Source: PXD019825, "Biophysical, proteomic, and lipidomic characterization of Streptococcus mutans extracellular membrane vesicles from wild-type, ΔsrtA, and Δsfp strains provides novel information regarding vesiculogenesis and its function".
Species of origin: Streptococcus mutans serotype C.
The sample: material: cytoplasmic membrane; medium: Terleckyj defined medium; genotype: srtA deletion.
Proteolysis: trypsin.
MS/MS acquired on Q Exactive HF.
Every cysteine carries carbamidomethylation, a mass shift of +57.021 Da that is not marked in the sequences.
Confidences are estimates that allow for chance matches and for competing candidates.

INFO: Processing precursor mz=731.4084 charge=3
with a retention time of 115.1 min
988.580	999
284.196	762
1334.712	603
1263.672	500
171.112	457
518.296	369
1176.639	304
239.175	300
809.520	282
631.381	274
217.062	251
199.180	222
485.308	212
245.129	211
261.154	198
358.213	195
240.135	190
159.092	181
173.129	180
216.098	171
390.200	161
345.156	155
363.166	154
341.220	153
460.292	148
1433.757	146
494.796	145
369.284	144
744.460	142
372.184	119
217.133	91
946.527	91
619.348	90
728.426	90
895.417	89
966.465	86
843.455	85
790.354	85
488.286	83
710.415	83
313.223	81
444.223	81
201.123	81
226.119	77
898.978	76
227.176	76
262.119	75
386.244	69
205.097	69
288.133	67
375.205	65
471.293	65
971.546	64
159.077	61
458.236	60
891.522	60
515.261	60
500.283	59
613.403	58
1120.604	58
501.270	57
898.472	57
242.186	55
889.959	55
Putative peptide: IGLLGFGTVASGMPFLLKENK
Probability: 0.99
Not ruled out: nothing close
Precursor error: -1.9 ppm | Share of listed intensity explained: 65% | Cleavages seen: 13 of 20 | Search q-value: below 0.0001 | Observed mass: 2191.203 Da | Order not shown by the fragments: I1-G2, G5-V9, G12-M13, N20-K21
Peak assignments:
m/z 988.580: y8+
m/z 284.196: b3+
m/z 1334.712: y12+
m/z 1263.672: y11+
m/z 171.112: b2+
m/z 518.296: y4+
m/z 1176.639: y10+
m/z 631.381: y5+
m/z 199.180: internal LL-CO
m/z 245.129: internal PF
m/z 261.154: y2+
m/z 358.213: internal PFL
m/z 173.129: internal TV-CO
m/z 390.200: y3+
m/z 341.220: internal GLLG
m/z 494.796: y8++
m/z 744.460: y6+
m/z 372.184: y3-H2O+
m/z 217.133: internal PF-CO
m/z 201.123: internal TV
m/z 898.978: y17++ iso1
m/z 227.176: internal LL
m/z 262.119: internal GFG
m/z 205.097: internal GF
m/z 375.205: internal LGFG
m/z 471.293: internal PFLL
m/z 971.546: y8-NH3+
m/z 159.077: internal GT
m/z 891.522: y7+
m/z 500.283: y4-H2O+
m/z 501.270: y4-NH3+
m/z 898.472: y17++
m/z 242.186: internal LK
m/z 889.959: y17-NH3++
Likely also present: TNFFDIKPEDFELLDYEPVKPQLK, 4+, precursor 732.13. Ions: b2+ 216.098, b3+ 363.166, y4+ 485.308, y5+ 613.403, y7+ 809.520